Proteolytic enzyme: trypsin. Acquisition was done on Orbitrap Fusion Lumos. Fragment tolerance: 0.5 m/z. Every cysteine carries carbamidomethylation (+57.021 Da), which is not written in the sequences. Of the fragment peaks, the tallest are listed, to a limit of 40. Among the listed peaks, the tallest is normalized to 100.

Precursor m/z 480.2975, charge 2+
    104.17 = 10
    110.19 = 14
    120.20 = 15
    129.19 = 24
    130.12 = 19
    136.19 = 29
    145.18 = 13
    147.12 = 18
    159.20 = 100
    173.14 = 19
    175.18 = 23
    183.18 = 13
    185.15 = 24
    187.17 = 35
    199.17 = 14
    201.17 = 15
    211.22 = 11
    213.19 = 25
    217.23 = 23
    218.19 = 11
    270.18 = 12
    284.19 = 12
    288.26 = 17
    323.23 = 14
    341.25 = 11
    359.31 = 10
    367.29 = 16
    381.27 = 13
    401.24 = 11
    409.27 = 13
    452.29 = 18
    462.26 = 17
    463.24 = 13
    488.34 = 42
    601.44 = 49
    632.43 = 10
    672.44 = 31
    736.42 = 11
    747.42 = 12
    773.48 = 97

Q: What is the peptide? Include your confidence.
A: SVTALSILR (prob. 99%)

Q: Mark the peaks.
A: a2 = 159.20; y1 = 175.18; b2 = 187.17; b3-H2O = 270.18; y2 or b3 = 288.26; b4-H2O = 341.25; b4 = 359.31; y3 = 401.24; y4 = 488.34; y5 = 601.44; y6 = 672.44; y7 = 773.48

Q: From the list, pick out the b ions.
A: b2 and b4.

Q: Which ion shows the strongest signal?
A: The ion observed at m/z 159.20 is a2. It represents the first 2 residues (SV), charge 1+, minus CO.